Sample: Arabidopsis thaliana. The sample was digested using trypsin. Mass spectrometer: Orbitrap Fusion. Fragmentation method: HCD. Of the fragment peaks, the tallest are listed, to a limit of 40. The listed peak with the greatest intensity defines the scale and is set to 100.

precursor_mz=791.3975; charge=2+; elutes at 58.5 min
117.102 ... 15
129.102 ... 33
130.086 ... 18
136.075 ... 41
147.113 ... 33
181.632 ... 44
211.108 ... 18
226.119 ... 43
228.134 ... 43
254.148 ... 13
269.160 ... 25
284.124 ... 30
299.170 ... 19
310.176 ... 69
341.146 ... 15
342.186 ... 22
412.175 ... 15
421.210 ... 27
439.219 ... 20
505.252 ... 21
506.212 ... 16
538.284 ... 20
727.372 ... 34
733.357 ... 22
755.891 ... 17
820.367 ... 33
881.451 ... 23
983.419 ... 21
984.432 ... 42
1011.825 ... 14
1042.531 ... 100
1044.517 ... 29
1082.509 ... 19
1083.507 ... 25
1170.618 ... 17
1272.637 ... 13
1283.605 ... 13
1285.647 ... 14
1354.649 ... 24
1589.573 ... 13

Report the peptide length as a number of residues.
Number of residues: 14.

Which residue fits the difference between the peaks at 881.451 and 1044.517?
gap=163.066; residue=tyrosine (Y); residue mass=163.063

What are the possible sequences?
AGPADKPMIYVEYK
Probability correct: 0.99

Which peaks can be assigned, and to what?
{"y1-H2O": 129.10, "y1-NH3": 130.09, "Y immonium": 136.08, "y1": 147.11, "b3": 226.12, "PAD internal": 284.12, "y2": 310.18, "GPAD internal": 341.15, "PMI internal": 342.19, "b5": 412.18, "y3-H2O": 421.21, "y3": 439.22, "y4": 538.28, "y12 2+": 727.37, "PMIYVE internal": 733.36, "y13 2+": 755.89, "b9": 881.45, "y8": 1042.53, "b10": 1044.52, "y9": 1170.62, "b12": 1272.64, "y10": 1285.65}